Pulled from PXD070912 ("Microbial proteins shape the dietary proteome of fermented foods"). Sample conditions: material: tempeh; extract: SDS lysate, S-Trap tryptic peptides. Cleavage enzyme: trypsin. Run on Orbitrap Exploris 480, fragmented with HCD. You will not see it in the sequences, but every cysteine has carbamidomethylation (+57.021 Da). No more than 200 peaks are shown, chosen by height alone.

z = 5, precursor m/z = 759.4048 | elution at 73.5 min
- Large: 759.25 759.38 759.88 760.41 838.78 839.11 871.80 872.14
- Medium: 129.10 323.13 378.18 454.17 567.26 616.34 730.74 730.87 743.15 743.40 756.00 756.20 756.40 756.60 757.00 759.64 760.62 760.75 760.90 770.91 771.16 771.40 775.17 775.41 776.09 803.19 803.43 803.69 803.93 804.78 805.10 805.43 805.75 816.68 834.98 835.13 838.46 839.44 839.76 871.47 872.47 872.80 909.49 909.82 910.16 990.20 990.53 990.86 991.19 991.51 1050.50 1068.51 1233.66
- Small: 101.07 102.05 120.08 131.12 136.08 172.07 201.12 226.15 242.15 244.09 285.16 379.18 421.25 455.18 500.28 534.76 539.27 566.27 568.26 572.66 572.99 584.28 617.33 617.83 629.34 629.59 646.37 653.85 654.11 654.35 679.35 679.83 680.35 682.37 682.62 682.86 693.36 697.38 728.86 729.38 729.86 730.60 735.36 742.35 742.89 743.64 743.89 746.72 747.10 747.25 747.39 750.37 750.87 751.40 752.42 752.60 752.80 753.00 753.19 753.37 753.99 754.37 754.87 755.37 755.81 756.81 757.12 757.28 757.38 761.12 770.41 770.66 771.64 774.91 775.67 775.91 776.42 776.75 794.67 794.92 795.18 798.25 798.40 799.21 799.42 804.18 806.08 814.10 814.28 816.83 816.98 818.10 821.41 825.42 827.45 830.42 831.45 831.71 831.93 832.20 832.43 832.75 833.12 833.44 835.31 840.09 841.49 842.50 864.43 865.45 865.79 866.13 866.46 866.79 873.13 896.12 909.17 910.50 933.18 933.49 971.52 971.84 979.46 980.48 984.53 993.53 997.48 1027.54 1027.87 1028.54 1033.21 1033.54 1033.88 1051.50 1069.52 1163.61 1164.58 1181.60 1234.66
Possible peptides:
- QPNMILQGDAIVTSSGKLQLNKVDENGTPKPSSLGR - 0.90
Elemental formula: C161H274N48O55S | Theoretical neutral mass: 3791.9840 Da
Fragment annotation:
y6 616.34
y8 841.49
y8++ 421.25
y10++ 500.28
y13++ 679.35
y14++ 728.86
y23+++ 804.78
y24+++ 838.46
y25+++ 871.47
y26+++ 909.17
y29+++ 990.20
b5 584.28
b6 697.38
b7 825.42
b9 997.48
b10 1068.51
b11 1181.60
b19++ 991.51
b3-NH3 323.13
b4-NH3 454.17
b5-H2O 566.27
b5-NH3 567.26
b6-NH3 680.35
b8-H2O 864.43
b9-H2O 979.46
b10-H2O 1050.50
b11-H2O 1163.61
b11-NH3 1164.58
a1 101.07
precursor-H2O^5 755.81
precursor-NH3^5 756.00
internal GDA 244.09
imm(E) 102.05
b4-NH3 isotope 455.18
b5-NH3 isotope 568.26
precursor-NH3^5 isotope 756.20
precursor-NH3^5 2nd isotope 756.40
precursor-NH3^5 3rd isotope 756.60
y8 isotope 842.50
y25+++ isotope 871.80
y25+++ 2nd isotope 872.14
y25+++ 3rd isotope 872.47
y29+++ isotope 990.53
y29+++ 2nd isotope 990.86
y29+++ 3rd isotope 991.19
b10-H2O isotope 1051.50
b10 isotope 1069.52